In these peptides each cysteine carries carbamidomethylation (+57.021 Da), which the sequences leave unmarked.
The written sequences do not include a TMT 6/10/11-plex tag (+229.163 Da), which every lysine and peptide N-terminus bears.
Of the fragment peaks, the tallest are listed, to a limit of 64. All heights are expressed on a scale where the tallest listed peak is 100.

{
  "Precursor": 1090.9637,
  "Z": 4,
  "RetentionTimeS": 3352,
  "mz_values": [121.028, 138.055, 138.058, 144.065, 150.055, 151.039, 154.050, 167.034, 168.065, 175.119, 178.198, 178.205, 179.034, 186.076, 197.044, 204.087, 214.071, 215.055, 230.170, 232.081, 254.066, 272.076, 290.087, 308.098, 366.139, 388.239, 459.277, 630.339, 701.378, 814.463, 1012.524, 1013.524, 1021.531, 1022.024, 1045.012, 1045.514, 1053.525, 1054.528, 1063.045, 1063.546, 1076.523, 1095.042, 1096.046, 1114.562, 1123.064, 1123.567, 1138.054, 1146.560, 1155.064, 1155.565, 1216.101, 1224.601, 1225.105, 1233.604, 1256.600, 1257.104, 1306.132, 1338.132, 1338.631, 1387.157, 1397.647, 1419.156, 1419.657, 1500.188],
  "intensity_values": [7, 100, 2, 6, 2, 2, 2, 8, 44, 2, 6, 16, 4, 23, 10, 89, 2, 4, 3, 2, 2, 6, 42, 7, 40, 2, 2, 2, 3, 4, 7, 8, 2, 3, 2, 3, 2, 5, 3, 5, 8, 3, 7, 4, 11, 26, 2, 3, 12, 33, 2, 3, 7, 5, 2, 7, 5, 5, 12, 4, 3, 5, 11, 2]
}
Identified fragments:
HexNAc fragment oxonium	138.06
HexNAc fragment oxonium	144.07
HexNAc-2H2O oxonium	168.07
y1	175.12
HexNAc-H2O oxonium	186.08
HexNAc oxonium	204.09
whole tag	230.17
NeuGc-H2O oxonium	290.09
NeuGc oxonium	308.10
HexHexNAc oxonium	366.14
b2	388.24
b3	459.28
b5	630.34
b6	701.38
b7	814.46
y10-H2O	1012.52
y10-H2O iso1	1013.52
Y0²⁺	1053.53
b9	1076.52
Y1²⁺	1155.06
Y1²⁺ iso1	1155.57
Y2²⁺	1256.60
Y2²⁺ iso1	1257.10
Candidate sequences:
1) GTAGNALM(ox)DGASQLVGEN(HexNAc4Hex7NeuGc1)R isolated at M+1: fairly confident
PTMs: oxidation on M8 and an N-glycan of composition HexNAc4Hex7NeuGc1 on N18
Order not fixed by the main ion series: G1-T2, G4-N5, M8-D9, G10-N18

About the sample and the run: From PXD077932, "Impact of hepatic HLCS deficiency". Derived from Mus musculus. Experimental condition: run type: fraction series; material: liver; genotype: Hlcs floxed; time: 24 h fasted; tmt mix: eGFP-injected control and iCre-injected Hlcs liver knockout; fraction: 23. Proteins were digested with trypsin. MS instrument: Orbitrap Fusion Lumos | fragmentation: HCD.